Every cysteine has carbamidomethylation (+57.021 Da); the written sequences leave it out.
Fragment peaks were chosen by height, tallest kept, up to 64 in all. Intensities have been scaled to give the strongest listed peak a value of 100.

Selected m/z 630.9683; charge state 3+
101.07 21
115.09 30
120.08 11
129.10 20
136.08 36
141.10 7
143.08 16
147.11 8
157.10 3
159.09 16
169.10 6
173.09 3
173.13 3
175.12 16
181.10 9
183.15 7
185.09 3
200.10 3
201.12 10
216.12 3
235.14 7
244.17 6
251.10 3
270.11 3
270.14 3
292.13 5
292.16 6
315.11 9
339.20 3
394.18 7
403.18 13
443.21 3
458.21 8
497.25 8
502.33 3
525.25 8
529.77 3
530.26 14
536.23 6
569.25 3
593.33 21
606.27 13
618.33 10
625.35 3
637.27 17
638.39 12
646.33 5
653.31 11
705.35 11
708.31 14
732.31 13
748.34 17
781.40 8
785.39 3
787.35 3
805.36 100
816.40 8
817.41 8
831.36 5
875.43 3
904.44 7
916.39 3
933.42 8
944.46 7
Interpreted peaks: y(1) +R (175.12), y(4) +CNS (536.23), y(5) +T (637.27), y(6) +A (708.31), y(7) +P (805.36), y(7)(2+) (403.18), y(8) +Q (933.42), b(1) +[Carbamyl]-V (143.08), b(6) (748.34), y(7)-H2O (787.35), y(7)-H2O(2+) (394.18), y(8)-NH3 (916.39), y(8)-H2O(2+) (458.21), a(1) (115.09), int PA-CO (141.10), int PA (169.10), int AT (173.09), int PAT (270.14), int YK (292.16), int PCG (315.11), int PIQ (339.20), int KPCG (443.21), int PCGPI (525.25), Imm-Q (101.07), Imm-Y (136.08)
First choice: [Carbamyl]-VYKPCGPIQPATCNSR - very likely, 85%
Elemental formula: C79H127N25O25S2
Theoretical neutral mass: 1889.8876 Da
Matched intensity: 55%
Bond coverage: 8 of 15
Protein match: Mucin-5B (MUC5B, Q9HC84)
Location: 5364-5379
Order not shown by the fragments: Y2-G6, P7-I8, C13-S15

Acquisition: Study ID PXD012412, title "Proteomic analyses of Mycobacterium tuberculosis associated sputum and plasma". Organisms in this study: Mycobacterium tuberculosis and Homo sapiens. The sample: extract: FASP tryptic digest. Enzyme used for proteolysis: trypsin. MS instrument: Q Exactive | fragmentation: HCD.